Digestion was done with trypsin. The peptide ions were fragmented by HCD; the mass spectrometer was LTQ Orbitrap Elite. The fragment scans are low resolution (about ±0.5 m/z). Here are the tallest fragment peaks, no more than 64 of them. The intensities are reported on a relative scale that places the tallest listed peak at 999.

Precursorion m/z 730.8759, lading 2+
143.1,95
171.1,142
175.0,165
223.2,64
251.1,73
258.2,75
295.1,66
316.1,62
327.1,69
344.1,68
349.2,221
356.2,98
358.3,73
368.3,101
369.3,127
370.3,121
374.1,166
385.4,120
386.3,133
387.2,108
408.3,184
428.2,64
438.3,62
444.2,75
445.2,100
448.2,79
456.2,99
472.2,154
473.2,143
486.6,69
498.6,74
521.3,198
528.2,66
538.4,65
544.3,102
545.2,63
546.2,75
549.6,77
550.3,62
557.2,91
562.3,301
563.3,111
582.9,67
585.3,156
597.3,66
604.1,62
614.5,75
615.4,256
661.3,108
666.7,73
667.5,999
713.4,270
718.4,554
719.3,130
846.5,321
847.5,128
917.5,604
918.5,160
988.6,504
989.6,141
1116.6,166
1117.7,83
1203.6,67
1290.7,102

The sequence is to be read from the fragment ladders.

Precursor neutral mass is 1459.737 Da (m/z 730.8759, charge state 2+).

y ladder, read from the C-terminal end, beginning with water plus a proton (19.018):
y1 175.0: +156.0 = R
y3 349.2: +174.2 = a gap that could be A + C, or S + S
y4 448.2: +99.0 = V
y5 562.3: +114.1 = N
y6 661.3: +99.0 = V
y7 718.4: +57.1 = G
y8 846.5: +128.1 = K/Q
y9 917.5: +71.0 = A
y10 988.6: +71.1 = A
y11 1116.6: +128.0 = K/Q
y12 1203.6: +87.0 = S
y13 1290.7: +87.1 = S
The gap from the last y ion to the whole peptide (MH+) is 170.0, which corresponds to a gap that could be A + V, or G + L/I

The b series goes from the N-terminus, and its starting value is a proton (1.007):
b2 171.1: +170.1 = a gap that could be A + V, or G + L/I
b3 258.2: +87.1 = S
b5 473.2: +215.0 = a gap that could be K/Q + S, or N + T
b6 544.3: +71.1 = A
b7 615.4: +71.1 = A

Sequence with mass gaps: <gap 170.1>SS(K/Q)AA(K/Q)GVNV<gap 174.2>R.

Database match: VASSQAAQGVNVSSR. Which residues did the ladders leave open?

- VA: calculated 170.106, observed 170.1
- SS: calculated 174.064, observed 174.2
Total: 1459.738 Da calculated, 1459.737 Da from the precursor.

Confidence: confident, 99%
Ions assigned: 917.5 [y9], 718.4 [y7], 988.6 [y10], 846.5 [y8], 562.3 [y5], 615.4 [b7], 349.2 [y3], 1116.6 [y11], 175.0 [y1], 918.5 [y9 isotope], 473.2 [b5], 171.1 [b2], 989.6 [y10 isotope], 719.3 [y7 isotope], 847.5 [y8 isotope], 563.3 [y5 isotope], 661.3 [y6], 544.3 [b6], 1290.7 [y13], 445.2 [a5], 456.2 [b5-NH3], 143.1 [a2], 1117.7 [y11 isotope], 448.2 [y4], 258.2 [b3], 327.1 [b4-H2O], 1203.6 [y12], 597.3 [b7-H2O]